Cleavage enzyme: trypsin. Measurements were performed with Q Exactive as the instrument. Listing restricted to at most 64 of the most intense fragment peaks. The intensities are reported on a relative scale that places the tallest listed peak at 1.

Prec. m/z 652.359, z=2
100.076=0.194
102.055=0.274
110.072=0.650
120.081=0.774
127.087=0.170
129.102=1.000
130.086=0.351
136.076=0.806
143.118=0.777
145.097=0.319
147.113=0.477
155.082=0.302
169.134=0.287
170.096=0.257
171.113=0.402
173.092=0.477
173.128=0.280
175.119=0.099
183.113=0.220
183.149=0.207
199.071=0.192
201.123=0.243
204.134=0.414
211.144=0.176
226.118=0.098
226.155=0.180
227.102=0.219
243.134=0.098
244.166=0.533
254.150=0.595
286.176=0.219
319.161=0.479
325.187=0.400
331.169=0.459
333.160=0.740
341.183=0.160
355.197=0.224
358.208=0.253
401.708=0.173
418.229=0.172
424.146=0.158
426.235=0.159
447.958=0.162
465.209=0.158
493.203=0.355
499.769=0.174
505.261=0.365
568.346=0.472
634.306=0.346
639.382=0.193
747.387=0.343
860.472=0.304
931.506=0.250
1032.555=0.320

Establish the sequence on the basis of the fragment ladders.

The precursor, m/z 652.359 with charge state 2+, has neutral mass 1302.703 Da.

y fragments, read from the C-terminus, starting with one water and one proton (19.018):
y1 147.113: +128.095 = K
y2 204.134: +57.021 = G
y3 319.161: +115.027 = D
y4 418.229: +99.068 = V
y5 505.261: +87.032 = S
y6 634.306: +129.045 = E
y7 747.387: +113.081 = L/I
y8 860.472: +113.085 = L/I
y9 931.506: +71.034 = A
y10 1032.555: +101.049 = T
Between the last y ion and the whole peptide (MH+): 271.16 = residues not identified by this step

Reading, N- to C-terminus: <271.16>TALLESVDGK (unresolved stretches are given as masses). L = Leu or Ile.

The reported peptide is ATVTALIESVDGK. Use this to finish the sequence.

ATV weighs 271.153, for the gap of 271.16.
The peptide's calculated mass is 1302.703 Da.

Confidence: high
Annotated peaks:
102.06  E immonium
129.10  y1-H2O
130.09  y1-NH3
145.10  a2
147.11  y1
155.08  b2-H2O
173.09  b2
204.13  y2
244.17  a3
254.15  b3-H2O
286.18  int TAL
319.16  y3
355.20  b4-H2O
418.23  y4
426.24  b5-H2O
505.26  y5
634.31  y6
747.39  y7
860.47  y8
931.51  y9
1032.56  y10